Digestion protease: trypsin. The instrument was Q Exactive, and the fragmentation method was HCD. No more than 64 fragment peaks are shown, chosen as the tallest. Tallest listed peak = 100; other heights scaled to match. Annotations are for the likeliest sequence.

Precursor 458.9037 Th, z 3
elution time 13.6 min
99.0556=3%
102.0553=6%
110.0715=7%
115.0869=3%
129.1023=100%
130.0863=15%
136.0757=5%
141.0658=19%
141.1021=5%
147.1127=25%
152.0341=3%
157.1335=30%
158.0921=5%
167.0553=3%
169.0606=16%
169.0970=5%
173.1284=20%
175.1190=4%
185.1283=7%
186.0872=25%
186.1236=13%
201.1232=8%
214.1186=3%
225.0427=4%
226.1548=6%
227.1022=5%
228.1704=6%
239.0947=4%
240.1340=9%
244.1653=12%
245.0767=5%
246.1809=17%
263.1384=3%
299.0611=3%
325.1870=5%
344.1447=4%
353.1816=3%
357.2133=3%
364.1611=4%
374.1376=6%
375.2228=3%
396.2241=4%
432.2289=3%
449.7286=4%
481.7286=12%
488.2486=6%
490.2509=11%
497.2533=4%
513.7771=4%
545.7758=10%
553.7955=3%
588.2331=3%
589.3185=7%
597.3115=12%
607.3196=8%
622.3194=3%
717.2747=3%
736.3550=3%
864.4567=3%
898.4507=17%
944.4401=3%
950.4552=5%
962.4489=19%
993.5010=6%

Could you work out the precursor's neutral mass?
Computed: 1373.689 Da. Method: (m/z − 1.00728) × 3.

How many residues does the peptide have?
12 residues.

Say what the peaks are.
147.1127 y1 +K, 246.1809 y2 +V, 375.2228 y3 +E, 490.2509 y4 +D, 589.3185 y5 +V, 736.3550 y6 +M(+15.99), 962.4489 y8 +PE, 481.7286 y8++, 545.7758 y9++ +K, 186.0872 b2 +AN, 129.1023 y1-H2O, 130.0863 y1-NH3, 228.1704 y2-H2O, 357.2133 y3-H2O, 898.4507 y8-CH4SO, 944.4401 y8-H2O, 449.7286 y8-CH4SO++, 513.7771 y9-CH4SO++, 169.0606 b2-NH3, 396.2241 b4-NH3, 622.3194 b6-NH3, 158.0921 a2, 344.1447 internal VDE, 374.1376 internal PEM(+15.99), 588.2331 internal PEM(+15.99)VD, 717.2747 internal PEM(+15.99)VDE, 102.0553 immonium E

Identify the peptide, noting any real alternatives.
ANVKPEM(+15.99)VDEVK
Conf.: 0.99
Alternatives: none

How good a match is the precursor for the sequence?
The calculated value is m/z 458.9026, and the resulting error is +2.3 ppm.

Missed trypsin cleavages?
Zero.

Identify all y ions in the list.
y1, y2, y3, y4, y5, y6, y8 and y9.

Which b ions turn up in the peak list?
b2.